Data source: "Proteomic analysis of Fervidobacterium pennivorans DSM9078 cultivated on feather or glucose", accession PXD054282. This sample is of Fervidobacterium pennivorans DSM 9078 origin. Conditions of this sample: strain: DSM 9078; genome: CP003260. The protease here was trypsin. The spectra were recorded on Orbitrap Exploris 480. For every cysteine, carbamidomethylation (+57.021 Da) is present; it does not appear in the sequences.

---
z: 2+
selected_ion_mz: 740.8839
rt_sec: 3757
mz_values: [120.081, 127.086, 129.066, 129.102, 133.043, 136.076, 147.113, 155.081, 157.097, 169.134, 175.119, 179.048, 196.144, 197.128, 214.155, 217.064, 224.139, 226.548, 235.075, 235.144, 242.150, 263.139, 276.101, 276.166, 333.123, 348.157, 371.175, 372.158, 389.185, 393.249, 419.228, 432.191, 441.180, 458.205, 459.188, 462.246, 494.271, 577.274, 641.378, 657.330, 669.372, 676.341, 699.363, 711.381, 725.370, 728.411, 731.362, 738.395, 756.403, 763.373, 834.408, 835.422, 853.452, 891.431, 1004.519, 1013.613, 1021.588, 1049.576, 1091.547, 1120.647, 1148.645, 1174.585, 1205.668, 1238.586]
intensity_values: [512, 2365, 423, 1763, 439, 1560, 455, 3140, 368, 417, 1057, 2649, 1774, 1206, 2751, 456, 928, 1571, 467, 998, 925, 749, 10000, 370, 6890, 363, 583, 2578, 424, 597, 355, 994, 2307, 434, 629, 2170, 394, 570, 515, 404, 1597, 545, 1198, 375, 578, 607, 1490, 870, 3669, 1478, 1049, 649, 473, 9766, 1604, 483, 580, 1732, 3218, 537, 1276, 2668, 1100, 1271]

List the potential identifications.
VYVGIHSPPVVGPC
Certainty: 99%

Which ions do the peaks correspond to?
imm. C(cam)	133.043
imm. Y	136.076
y1+	179.048
a2+	235.144
b2+	263.139
y2+	276.101
y3+	333.123
PPVV internal	393.249
b4+	419.228
y4+	432.191
a6+	641.378
b6+	669.372
y7+	725.370
a7+	728.411
b7-H2O+	738.395
b7+	756.403
b8+	853.452
a10+	1021.588
b10+	1049.576
a11+	1120.647
b11+	1148.645
b12+	1205.668

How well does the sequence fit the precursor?
theoretical_mz=740.8845; error=-0.8 ppm.

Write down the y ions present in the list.
y1, y2, y3, y4 and y7.

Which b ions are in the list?
b2, b4, b6, b7, b8, b10, b11 and b12.

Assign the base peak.
The identity of the m/z 276.101 peak is y2+: the last 2 residues (PC), charge 1+.